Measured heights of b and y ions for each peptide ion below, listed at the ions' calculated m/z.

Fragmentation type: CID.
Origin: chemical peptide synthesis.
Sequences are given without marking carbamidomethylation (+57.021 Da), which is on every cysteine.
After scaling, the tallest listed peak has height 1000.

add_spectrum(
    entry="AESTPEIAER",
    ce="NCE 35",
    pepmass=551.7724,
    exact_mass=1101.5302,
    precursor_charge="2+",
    peakList={
    357.693: (2, "y6²⁺"),
    375.199: (138, "y3"),
    486.219: (13, "b5"),
    488.283: (51, "y4"),
    516.254: (31, "y9²⁺"),
    615.262: (14, "b6"),
    617.325: (33, "y5"),
    714.378: (1000, "y6"),
    728.346: (42, "b7"),
    799.383: (16, "b8"),
    815.426: (134, "y7"),
    902.458: (659, "y8"),
    928.426: (22, "b9"),
    1031.500: (1, "y9")
}
)

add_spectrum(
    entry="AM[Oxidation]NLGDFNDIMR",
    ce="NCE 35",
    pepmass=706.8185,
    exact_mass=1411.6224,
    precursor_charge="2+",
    peakList={
    219.080: (48, "b2"),
    306.159: (90, "y2"),
    333.123: (124, "b3"),
    398.195: (9, "y6²⁺"),
    419.243: (105, "y3"),
    446.207: (246, "b4"),
    484.219: (11, "y8²⁺"),
    503.228: (47, "b5"),
    534.270: (106, "y4"),
    597.782: (81, "y10²⁺"),
    618.255: (95, "b6"),
    648.313: (194, "y5"),
    671.300: (102, "y11²⁺"),
    765.324: (50, "b7"),
    795.382: (253, "y6"),
    879.367: (44, "b8"),
    910.409: (160, "y7"),
    967.430: (1000, "y8"),
    994.393: (75, "b9"),
    1080.514: (123, "y9"),
    1107.478: (68, "b10"),
    1194.557: (274, "y10"),
    1238.518: (56, "b11"),
    1341.593: (1, "y11")
}
)

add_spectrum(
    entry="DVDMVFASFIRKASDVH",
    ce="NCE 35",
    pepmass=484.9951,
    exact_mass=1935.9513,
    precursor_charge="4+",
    peakList={
    156.077: (81, "y1"),
    215.103: (516, "b2"),
    219.450: (36, "y6³⁺"),
    229.106: (7, "y4²⁺"),
    255.145: (208, "y2"),
    264.624: (9, "y5²⁺"),
    271.484: (6, "y7³⁺"),
    309.179: (3, "y8³⁺"),
    328.672: (5, "y6²⁺"),
    330.130: (93, "b3"),
    358.201: (30, "y9³⁺"),
    370.172: (29, "y3"),
    387.212: (41, "y10³⁺"),
    406.722: (39, "y7²⁺"),
    410.891: (67, "y11³⁺"),
    457.204: (113, "y4"),
    459.914: (521, "y12³⁺"),
    461.170: (93, "b4"),
    463.264: (87, "y8²⁺"),
    470.580: (168, "b12³⁺"),
    492.937: (308, "y13³⁺"),
    494.259: (22, "b13³⁺"),
    523.269: (31, "b14³⁺"),
    528.241: (150, "y5"),
    536.799: (1000, "y9²⁺"),
    560.238: (105, "b5"),
    561.612: (143, "b15³⁺"),
    580.315: (150, "y10²⁺"),
    594.635: (75, "b16³⁺"),
    607.982: (141, "y16³⁺"),
    615.833: (171, "y11²⁺"),
    656.336: (14, "y6"),
    689.367: (347, "y12²⁺"),
    707.307: (16, "b6"),
    738.902: (214, "y13²⁺"),
    778.344: (13, "b7"),
    784.401: (66, "b14²⁺"),
    804.422: (3, "y14²⁺"),
    812.437: (4, "y7"),
    865.376: (1, "b8"),
    911.469: (2, "y16²⁺"),
    925.521: (1, "y8"),
    1012.444: (1, "b9"),
    1125.529: (1, "b10"),
    1281.630: (1, "b11")
}
)